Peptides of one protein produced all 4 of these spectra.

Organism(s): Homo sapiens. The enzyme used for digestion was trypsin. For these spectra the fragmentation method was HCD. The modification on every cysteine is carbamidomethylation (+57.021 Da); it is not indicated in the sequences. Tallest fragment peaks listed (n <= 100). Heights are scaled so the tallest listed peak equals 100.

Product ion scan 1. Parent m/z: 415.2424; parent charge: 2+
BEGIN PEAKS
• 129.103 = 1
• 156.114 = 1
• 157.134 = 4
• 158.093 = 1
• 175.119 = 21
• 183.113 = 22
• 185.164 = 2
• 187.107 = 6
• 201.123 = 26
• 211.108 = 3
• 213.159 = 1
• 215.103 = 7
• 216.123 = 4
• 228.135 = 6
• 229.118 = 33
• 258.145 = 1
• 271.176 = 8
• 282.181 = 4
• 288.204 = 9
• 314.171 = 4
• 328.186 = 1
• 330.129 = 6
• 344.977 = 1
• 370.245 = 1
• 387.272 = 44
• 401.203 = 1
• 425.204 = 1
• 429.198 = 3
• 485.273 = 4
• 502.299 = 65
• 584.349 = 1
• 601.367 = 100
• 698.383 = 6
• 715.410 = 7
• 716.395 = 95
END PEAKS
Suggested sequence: LN[Deamidated]VDVIR, 0.99
Peaks accounted for: 601.367: y5 | 716.395: y6 | 502.299: y4 | 387.272: y3 | 229.118: b2 | 201.123: a2 | 175.119: y1 | 288.204: y2 | 271.176: y2-NH3 | 215.103: internal-N[Deamidated]V | 187.107: internal-N[Deamidated]V-CO | 330.129: internal-N[Deamidated]VD | 698.383: y6-H2O | 485.273: y4-NH3 | 314.171: internal-VDV | 429.198: internal-N[Deamidated]VDV | 211.108: b2-H2O | 185.164: internal-VI-CO | 328.186: b3 | 370.245: y3-NH3 | 158.093: y1-NH3 | 213.159: internal-VI | 425.204: b4-H2O

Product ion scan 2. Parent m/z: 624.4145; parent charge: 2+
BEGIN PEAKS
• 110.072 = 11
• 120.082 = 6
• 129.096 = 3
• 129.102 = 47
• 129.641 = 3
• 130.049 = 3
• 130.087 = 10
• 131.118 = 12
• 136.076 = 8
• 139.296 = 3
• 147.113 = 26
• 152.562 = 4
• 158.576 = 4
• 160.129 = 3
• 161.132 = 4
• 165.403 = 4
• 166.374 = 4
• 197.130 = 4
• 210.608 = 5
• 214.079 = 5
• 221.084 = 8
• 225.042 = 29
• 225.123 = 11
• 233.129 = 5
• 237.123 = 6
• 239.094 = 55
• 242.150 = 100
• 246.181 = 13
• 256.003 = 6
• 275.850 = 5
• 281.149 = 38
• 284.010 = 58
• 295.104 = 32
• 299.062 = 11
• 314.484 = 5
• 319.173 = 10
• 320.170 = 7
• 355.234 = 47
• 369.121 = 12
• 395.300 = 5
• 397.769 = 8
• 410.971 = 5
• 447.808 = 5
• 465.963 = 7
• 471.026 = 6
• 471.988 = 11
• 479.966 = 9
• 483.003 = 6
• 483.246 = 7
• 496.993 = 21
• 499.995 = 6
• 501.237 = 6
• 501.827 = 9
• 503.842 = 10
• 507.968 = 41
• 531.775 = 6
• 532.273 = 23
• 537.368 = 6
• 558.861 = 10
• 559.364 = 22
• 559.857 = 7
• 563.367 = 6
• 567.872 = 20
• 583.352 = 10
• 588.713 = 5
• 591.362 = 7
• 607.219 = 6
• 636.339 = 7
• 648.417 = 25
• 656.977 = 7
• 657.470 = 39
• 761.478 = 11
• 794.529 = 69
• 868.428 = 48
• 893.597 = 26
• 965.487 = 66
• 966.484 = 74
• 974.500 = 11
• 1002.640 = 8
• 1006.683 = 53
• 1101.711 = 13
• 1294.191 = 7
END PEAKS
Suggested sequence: IQLVHGLKLVK, 0.99
Peaks accounted for: 242.150: b2 | 794.529: y7 | 1006.683: y9 | 129.102: y1-H2O | 355.234: b3 | 657.470: y6 | 147.113: y1 | 893.597: y8 | 559.364: y10-NH3++ | 567.872: y10++ | 246.181: y2 | 1101.711: b10 | 110.072: Imm-H | 761.478: b7 | 225.123: b2-NH3 | 130.087: y1-NH3 | 503.842: y9++ | 501.827: b9++ | 1002.640: b9 | 397.769: y7++ | 591.362: b5 | 563.367: a5

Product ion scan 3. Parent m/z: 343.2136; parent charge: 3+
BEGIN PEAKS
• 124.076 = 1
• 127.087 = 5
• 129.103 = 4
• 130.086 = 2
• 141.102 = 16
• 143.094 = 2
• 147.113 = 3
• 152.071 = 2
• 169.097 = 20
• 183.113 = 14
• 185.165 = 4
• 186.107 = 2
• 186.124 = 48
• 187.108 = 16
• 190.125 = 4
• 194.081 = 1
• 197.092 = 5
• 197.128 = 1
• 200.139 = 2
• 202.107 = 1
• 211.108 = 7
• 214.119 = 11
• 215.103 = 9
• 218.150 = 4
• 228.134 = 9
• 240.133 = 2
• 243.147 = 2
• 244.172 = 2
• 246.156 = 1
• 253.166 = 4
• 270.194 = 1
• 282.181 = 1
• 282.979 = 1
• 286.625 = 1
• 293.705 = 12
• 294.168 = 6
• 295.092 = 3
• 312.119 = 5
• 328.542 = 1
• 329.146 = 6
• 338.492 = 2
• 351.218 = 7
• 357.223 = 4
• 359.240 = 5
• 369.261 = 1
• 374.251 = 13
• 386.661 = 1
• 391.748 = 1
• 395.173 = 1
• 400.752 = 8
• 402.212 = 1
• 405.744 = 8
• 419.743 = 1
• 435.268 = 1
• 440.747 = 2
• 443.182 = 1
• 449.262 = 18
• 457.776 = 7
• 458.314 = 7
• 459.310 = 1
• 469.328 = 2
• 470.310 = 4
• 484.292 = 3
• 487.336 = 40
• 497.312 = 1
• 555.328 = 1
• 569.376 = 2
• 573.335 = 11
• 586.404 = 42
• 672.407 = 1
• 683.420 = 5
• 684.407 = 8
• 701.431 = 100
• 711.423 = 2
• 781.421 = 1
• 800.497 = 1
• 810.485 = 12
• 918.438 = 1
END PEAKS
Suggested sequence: LNVDVIRAK, 0.99
Peaks accounted for: 701.431: y6 | 186.124: internal-NV-CO | 586.404: y5 | 487.336: y4 | 449.262: y8-NH3++ | 187.108: internal-VD-CO | 374.251: y3 | 293.705: y5++ | 810.485: b7 | 214.119: internal-NV | 215.103: internal-VD | 228.134: b2 | 400.752: y7++ | 684.407: y6-NH3 | 405.744: b7++ | 351.218: y6++ | 457.776: y8++ | 211.108: b2-NH3 | 329.146: internal-NVD | 683.420: y6-H2O | 129.103: y1-H2O | 470.310: y4-NH3 | 218.150: y2 | 357.223: y3-NH3 | 147.113: y1 | 484.292: internal-DVIR | 469.328: y4-H2O | 200.139: a2 | 130.086: y1-NH3 | 569.376: y5-NH3 | 244.172: y4++ | 800.497: y7 | 369.261: internal-VIR | 391.748: y7-H2O++ | 270.194: internal-IR

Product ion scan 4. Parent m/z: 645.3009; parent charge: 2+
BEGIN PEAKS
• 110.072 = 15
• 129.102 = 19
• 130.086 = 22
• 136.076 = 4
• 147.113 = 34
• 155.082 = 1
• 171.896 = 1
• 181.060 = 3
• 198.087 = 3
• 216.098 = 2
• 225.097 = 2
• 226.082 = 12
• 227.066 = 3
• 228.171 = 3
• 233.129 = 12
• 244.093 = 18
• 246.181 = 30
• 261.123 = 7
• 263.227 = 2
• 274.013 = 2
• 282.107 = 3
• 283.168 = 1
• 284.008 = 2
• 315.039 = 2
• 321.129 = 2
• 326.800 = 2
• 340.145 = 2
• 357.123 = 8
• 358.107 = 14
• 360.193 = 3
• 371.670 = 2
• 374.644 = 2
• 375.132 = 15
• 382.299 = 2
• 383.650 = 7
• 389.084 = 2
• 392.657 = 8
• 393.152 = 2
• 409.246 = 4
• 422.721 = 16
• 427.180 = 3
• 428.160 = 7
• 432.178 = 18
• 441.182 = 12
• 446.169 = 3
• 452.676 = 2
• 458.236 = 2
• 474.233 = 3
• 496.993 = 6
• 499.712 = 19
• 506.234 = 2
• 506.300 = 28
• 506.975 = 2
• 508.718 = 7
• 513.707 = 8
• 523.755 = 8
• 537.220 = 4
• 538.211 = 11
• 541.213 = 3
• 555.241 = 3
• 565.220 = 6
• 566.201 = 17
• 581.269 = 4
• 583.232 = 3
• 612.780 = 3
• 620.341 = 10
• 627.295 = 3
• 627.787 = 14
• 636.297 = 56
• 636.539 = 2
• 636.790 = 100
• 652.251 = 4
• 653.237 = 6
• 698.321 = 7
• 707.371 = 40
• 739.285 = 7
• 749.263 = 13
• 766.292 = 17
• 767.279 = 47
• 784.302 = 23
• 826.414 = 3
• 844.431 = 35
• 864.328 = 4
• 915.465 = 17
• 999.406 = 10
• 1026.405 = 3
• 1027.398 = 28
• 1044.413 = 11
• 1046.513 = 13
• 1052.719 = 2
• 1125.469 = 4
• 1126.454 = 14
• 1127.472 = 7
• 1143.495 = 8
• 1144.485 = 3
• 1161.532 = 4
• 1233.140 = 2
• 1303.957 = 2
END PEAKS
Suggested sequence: QDMAHSNPYVK, 0.99
Peaks accounted for: 636.790: precursor-NH3++ | 636.297: precursor-H2O++ | 767.279: b7-NH3 | 707.371: y6 | 844.431: y7 | 147.113: y1 | 246.181: y2 | 506.300: y4 | 1027.398: b9-NH3 | 784.302: b7 | 130.086: y1-NH3 | 129.102: y1-H2O | 432.178: b8-H2O++ | 244.093: b2 | 915.465: y8 | 766.292: b7-H2O | 566.201: b5-NH3 | 422.721: y7++ | 110.072: Imm-H | 375.132: b3 | 358.107: b3-NH3 | 1126.454: b10-NH3 | 1046.513: y9 | 233.129: internal-PY-CO | 441.182: b8++ | 226.082: b2-H2O | 1044.413: b9 | 620.341: y5 | 357.123: b3-H2O | 513.707: b9-H2O++ | 392.657: b7++ | 523.755: y9++ | 1143.495: b10 | 383.650: b7-H2O++ | 428.160: b4-H2O | 261.123: internal-PY | 653.237: b6-NH3 | 565.220: b5-H2O | 1161.532: y10 | 581.269: y10++ | 136.076: Imm-Y | 409.246: y3 | 652.251: b6-H2O | 1125.469: b10-H2O | 864.328: b8-NH3 | 583.232: b5 | 474.233: internal-NPYV | 446.169: b4 | 1026.405: b9-H2O | 228.171: y2-H2O | 227.066: b2-NH3 | 360.193: internal-PYV | 826.414: y7-H2O | 216.098: a2 | 458.236: y8++ | 225.097: internal-HS | 340.145: internal-MAH

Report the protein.
Synaptotagmin-17 (SYT17, Q9BSW7).

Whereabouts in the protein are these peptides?
QDMAHSNPYVK (222-232), LNVDVIR (338-344), LNVDVIRAK (338-346), IQLVHGLKLVK (363-373).

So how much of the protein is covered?
Out of 474 residues, 31; that is 7%.